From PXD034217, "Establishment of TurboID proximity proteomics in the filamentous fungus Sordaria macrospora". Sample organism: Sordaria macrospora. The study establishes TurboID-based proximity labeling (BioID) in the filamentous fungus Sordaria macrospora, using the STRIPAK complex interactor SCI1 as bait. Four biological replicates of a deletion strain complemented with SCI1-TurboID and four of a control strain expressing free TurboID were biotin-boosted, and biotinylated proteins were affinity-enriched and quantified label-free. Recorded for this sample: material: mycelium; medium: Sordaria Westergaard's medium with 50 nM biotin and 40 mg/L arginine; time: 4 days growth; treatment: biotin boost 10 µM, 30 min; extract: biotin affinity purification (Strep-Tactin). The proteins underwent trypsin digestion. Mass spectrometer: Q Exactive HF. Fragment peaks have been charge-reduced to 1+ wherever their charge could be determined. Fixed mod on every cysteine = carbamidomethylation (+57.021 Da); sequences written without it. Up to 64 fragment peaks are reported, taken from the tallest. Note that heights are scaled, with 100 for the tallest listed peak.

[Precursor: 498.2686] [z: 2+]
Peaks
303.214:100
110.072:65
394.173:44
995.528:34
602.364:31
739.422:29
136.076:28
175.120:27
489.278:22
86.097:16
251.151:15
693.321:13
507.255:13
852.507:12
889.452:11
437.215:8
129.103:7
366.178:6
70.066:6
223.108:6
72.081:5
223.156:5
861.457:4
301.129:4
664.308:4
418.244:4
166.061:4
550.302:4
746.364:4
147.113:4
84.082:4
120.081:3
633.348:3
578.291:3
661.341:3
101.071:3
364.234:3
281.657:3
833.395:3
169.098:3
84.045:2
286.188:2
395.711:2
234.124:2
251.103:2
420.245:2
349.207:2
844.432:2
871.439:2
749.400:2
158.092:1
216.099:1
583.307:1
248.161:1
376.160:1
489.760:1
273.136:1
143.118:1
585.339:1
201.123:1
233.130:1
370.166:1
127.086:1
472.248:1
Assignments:
y1: 175.12
y2: 303.21
y3: 418.24
y4: 489.28
y5: 602.36
y6: 739.42
y7: 852.51
b3: 394.17
b4: 507.26
b5: 578.29
b6: 693.32
y1-NH3: 158.09
y2-NH3: 286.19
y4-NH3: 472.25
y5-NH3: 585.34
b3-H2O: 376.16
a3: 366.18
a5: 550.30
parent-NH3(2+): 489.76
parent: 995.53
internal-LH-CO: 223.16
internal-LH: 251.15
internal-LHL: 364.23
internal-HLAD: 437.22
immonium K-NH3: 84.08
immonium L/I: 86.10
immonium H: 110.07
Assignment: [Formyl]-DLHLADKR
Reliability: strong, 90%
Modified residues: formylation on the N-terminus
Molecular formula: C42H70N14O14
Precursor mass error: +3.1 ppm
Intensity explained: 77%
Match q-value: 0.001
Protein: nitric oxide dioxygenase (SMACR_05696, A0A8S8ZP45)
Protein positions: 370-377
Species: Sordaria macrospora